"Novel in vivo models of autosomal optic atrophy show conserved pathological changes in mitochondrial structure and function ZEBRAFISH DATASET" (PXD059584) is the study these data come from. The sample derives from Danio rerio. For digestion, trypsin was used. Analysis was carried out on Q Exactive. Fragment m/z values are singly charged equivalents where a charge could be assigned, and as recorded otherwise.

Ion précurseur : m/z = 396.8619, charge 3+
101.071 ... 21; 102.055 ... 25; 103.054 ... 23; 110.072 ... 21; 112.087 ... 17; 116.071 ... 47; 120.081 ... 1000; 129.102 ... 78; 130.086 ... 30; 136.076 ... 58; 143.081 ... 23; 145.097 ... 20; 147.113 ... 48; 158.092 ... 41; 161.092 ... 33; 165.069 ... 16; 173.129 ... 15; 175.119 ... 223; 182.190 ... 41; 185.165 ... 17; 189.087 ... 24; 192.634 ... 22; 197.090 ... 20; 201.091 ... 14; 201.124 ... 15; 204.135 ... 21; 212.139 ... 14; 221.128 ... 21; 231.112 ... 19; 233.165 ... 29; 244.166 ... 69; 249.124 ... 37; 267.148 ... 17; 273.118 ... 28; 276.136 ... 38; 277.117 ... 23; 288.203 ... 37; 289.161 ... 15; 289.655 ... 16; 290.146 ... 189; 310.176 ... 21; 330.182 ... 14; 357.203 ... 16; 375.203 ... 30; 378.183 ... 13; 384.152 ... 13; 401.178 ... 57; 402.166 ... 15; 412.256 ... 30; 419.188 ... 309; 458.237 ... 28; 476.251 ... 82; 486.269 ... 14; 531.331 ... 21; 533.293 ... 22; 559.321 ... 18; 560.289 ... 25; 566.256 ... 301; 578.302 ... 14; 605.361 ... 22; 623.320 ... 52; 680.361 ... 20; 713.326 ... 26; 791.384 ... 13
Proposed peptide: M(ox)KVTFFEDR
Assignment confidence: near certain
Next best: none found
Theoretical neutral mass: 1187.5645 Da
Precursor error: -0.5 ppm
Matched intensity: 73%
Bonds covered: 7 of 8
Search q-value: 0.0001
Precursor neutral mass: 1187.564 Da
Fragment ions: Imm-F = 120.08; y3+ = 419.19; y4+ = 566.26; y1+ = 175.12; y2+ = 290.15; b4+ = 476.25; y3-H2O+ = 401.18; b5+ = 623.32; y1-NH3+ = 158.09; b2+ = 276.14; internal TF = 249.12; b3+ = 375.20; b4-CH4SO+ = 412.26; y2-NH3+ = 273.12; b4-H2O+ = 458.24; y5+ = 713.33; Imm-E = 102.06; internal FE = 277.12; internal TF-CO = 221.13; internal TF-H2O = 231.11; b5-CH4SO+ = 559.32; Imm-R-NH3 = 112.09; y3-NH3+ = 402.17; internal VT = 201.12; internal VT-CO = 173.13; y3-H2O++ = 201.09; b2-CH4SO+ = 212.14